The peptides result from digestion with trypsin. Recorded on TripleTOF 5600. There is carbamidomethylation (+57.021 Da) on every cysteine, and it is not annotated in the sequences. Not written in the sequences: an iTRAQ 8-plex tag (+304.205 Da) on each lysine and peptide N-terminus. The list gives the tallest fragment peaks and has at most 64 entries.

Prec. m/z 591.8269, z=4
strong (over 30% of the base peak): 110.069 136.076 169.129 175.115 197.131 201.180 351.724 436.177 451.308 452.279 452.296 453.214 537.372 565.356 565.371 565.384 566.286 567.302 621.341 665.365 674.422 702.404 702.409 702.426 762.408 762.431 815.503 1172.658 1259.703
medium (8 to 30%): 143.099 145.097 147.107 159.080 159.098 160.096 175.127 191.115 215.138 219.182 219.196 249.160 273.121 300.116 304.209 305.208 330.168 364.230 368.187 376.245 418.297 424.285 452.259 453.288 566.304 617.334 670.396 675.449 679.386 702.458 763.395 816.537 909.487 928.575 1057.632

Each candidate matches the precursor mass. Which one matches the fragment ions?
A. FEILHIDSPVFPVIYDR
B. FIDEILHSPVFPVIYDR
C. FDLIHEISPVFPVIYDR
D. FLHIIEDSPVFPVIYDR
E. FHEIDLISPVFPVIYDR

Result: D, FLHIIEDSPVFPVIYDR. b and y ions with a match: 9 for A, 9 for B, 9 for C, 13 for D and 8 for E.

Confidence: 0.99
Annotation: 453.214 y3, 566.286 y4, 665.365 y5, 762.408 y6, 909.487 y7, 452.279 b1, 565.371 b2, 702.426 b3, 815.503 b4, 928.575 b5, 1057.632 b6, 1172.658 b7, 1259.703 b8, 273.121 y2-NH3, 436.177 y3-NH3, 621.341 b8-H2O^2, 424.285 a1, 537.372 a2, 674.422 a3, 300.116 int. DSP, 110.069 imm. H, 136.076 imm. Y